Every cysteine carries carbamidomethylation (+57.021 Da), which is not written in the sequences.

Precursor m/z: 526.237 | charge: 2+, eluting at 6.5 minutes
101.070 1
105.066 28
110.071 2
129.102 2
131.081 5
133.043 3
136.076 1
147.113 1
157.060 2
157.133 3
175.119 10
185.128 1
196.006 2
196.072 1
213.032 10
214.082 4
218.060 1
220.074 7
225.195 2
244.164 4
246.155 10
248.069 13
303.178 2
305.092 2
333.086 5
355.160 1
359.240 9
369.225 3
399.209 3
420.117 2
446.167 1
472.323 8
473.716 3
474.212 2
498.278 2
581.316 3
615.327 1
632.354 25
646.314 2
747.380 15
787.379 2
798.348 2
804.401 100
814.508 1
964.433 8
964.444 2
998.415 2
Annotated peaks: y1 175.119; y2 246.155; y3 359.240; y4 472.323; y5 632.354; y6 747.380; y7 804.401; y8 964.433; b2 248.069; b3 305.092; b4 420.117; y5-NH3 615.327; y7-NH3 787.379; y8-H2O^2 473.716; a2 220.074; int LA-CO 157.133; int LA 185.128; int CG 218.060; int CGD 333.086; int GDCL 446.167; imm. C(cam) 133.043
Assignment: SCGDCLLAR
Estimated probability: 99%
Not ruled out: none
Formula: C40H70N14O15S2; Intensity explained: 72%; Cleavages seen: 8 of 8; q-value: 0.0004; Residues the ladder does not order: none

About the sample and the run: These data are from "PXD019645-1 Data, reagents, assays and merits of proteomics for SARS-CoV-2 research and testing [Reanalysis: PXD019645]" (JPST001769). The digestion used trypsin. Instrument = Orbitrap Fusion Lumos.